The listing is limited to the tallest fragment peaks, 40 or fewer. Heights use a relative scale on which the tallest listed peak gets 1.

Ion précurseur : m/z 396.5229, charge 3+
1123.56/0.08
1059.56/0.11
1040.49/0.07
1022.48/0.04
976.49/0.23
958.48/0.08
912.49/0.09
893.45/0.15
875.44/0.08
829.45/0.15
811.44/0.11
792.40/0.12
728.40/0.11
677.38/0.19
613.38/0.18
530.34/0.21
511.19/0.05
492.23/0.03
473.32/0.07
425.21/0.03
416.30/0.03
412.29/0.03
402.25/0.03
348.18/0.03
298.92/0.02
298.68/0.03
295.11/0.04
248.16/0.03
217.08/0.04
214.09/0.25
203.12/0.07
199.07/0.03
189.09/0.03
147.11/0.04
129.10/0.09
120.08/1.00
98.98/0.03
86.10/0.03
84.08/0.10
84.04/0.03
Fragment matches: 147.11 -> y1, 416.30 -> y3, 473.32 -> y4, 530.34 -> y5, 677.38 -> y6, 792.40 -> y7, 893.45 -> y8, 1040.49 -> y9, 295.11 -> b2, 511.19 -> b4, 129.10 -> y1-H2O, 613.38 -> y6-CH4SO, 728.40 -> y7-CH4SO, 829.45 -> y8-CH4SO, 875.44 -> y8-H2O, 976.49 -> y9-CH4SO, 1022.48 -> y9-H2O, 189.09 -> TD-CO internal, 199.07 -> TD-H2O internal, 217.08 -> TD internal, 84.08 -> immonium K-NH3, 86.10 -> immonium L/I, 120.08 -> immonium F
What it could be:
#1 FM[Oxidation]TDM[Oxidation]GGLRK (99%)
Modifications: oxidation on M2 and oxidation on M5 | Chemical formula: C49H82N14O16S2 | Calculated mass: 1186.5475 Da | Precursor error: -0.5 ppm | Explained intensity: 74% | Bonds covered: 8 of 9 | From protein: NADH-quinone oxidoreductase subunit L (nuoL, A0A060HJE3) | Location: 404-413 | Protein's organism: Nitrososphaera viennensis | Residues the ladder does not order: L8-R9

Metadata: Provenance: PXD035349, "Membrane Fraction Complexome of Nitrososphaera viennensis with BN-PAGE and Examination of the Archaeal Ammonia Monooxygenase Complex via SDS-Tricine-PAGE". The sample was prepared from Nitrososphaera viennensis EN76. Recorded for this sample: strain: EN76; material: membrane fraction; medium: freshwater medium with ammonium chloride and pyruvate; setting: continuous bioreactor culture; extract: n-dodecyl-beta-D-maltoside solubilised membrane proteins, gel bands. Cleavage enzyme: trypsin. The peptides were measured on Q Exactive HF. Charge deconvolution was applied to those fragments whose charge was readable.